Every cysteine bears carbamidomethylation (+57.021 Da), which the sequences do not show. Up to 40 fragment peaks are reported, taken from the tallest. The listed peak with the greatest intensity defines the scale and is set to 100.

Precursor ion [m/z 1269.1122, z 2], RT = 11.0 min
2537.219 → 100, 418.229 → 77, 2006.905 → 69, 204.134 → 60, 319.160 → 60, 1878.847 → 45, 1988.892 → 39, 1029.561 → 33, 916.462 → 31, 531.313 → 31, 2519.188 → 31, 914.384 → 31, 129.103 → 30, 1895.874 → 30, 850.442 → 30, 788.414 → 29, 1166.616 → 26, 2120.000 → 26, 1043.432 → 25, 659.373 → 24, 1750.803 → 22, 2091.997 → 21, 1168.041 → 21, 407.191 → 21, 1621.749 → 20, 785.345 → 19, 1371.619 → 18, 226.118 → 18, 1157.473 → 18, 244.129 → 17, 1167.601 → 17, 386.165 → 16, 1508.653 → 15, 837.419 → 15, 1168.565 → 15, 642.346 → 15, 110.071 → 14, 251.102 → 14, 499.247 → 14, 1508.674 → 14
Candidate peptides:
1. KDYSQYEENITHLQEQIVDGK, confident
PTMs: none | Chemical formula: C110H169N29O40 | Explained intensity: 79% | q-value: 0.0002
Peak labels: 110.071 immonium H, 129.103 y1-H2O, 204.134 y2, 226.118 b2-H2O, 244.129 b2, 251.102 internal YS, 319.160 y3, 386.165 internal QEQ, 407.191 b3, 418.229 y4, 499.247 internal LQEQ, 531.313 y5, 642.346 y6-NH3, 659.373 y6, 785.345 b6, 788.414 y7, 914.384 b7, 1029.561 y9, 1043.432 b8, 1157.473 b9, 1166.616 y10, 1508.674 b12, 1621.749 b13, 1878.847 b15, 1988.892 b16-H2O, 2006.905 b16, 2091.997 a17, 2120.000 b17, 2537.219 p

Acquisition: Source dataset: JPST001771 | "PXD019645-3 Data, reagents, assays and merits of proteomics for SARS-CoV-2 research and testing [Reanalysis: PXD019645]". Sample details: material: cells. Cleaved with trypsin. Instrument for these spectra: Orbitrap Fusion Lumos.